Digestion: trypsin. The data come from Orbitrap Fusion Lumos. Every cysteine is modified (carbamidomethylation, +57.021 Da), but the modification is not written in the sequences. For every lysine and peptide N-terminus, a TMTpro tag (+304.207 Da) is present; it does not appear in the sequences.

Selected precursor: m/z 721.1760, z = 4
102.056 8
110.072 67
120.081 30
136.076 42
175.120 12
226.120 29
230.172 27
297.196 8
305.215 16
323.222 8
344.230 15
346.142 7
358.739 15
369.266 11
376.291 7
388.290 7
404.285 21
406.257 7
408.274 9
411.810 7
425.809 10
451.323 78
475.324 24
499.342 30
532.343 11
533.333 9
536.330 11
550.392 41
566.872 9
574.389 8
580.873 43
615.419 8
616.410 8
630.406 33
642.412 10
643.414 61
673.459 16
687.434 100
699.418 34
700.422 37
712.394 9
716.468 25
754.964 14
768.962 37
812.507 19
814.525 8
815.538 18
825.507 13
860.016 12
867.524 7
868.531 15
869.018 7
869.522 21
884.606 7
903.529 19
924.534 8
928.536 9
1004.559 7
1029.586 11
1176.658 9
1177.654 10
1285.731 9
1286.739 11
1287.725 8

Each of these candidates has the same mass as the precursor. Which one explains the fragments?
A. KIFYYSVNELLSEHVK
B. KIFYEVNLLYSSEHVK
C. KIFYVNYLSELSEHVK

Candidate C. Matching the b and y ions to the spectrum gives 9 for A, 9 for B and 12 for C.

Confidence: near certain
Explained peaks:
y1: 451.323
y2: 550.392
y3++: 344.230
y5: 903.529
b1++: 369.266
b2++: 425.809
b3++: 499.342
b4++: 580.873
b5++: 630.406
b6++: 687.434
b7++: 768.962
b8++: 825.507
b9++: 869.018
b9-H2O++: 860.016
b10-H2O++: 924.534
imm(E): 102.056
imm(H): 110.072
imm(F): 120.081
imm(Y): 136.076
whole tag: 305.215